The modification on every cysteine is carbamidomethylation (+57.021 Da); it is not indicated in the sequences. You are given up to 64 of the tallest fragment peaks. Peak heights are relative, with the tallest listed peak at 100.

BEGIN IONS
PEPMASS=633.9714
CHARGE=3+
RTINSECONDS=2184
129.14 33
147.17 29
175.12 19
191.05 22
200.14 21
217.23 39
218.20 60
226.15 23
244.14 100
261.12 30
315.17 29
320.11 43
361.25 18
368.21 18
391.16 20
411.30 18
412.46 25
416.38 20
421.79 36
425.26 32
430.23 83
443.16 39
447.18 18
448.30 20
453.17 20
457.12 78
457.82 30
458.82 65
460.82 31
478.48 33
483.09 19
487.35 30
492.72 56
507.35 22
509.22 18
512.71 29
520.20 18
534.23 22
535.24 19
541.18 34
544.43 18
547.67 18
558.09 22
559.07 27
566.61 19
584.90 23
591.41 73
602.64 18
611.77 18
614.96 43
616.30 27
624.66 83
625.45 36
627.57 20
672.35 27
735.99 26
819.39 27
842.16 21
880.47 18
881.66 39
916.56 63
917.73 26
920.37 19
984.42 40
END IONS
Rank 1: M[Oxidation]AADRHSGAAPFLEPDAK, almost certain
Mods: oxidation on M1; Molecular formula: C81H126N24O27S; Precursor mass error: -1.1 ppm; Intensity explained: 40%; Cleavages seen: 8 of 17; Residues the ladder does not order: M1-G8, L13-E14, P15-D16
What each peak is:
ion	m/z
y1-H2O	129.14
y1	147.17
a2	191.05
y2-H2O	200.14
y2	218.20
y3-H2O	315.17
b8++	421.79
y4	430.23
b9-H2O++ or b13+++	448.30
b9++	457.12
y8++	458.82
b10++	492.72
b11++	541.18
b12++	614.96
y6	672.35
b14++	735.99
y7	819.39
y8	916.56
y8 13C	917.73
b10	984.42

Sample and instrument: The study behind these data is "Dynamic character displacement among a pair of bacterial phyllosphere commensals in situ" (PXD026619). The study's record names Rhizobium sp. Leaf68 and Sphingomonas sp. Leaf257. The enzyme used for digestion was trypsin. Acquired on Orbitrap Fusion with HCD. MS2 resolution: low (0.5 m/z tolerance).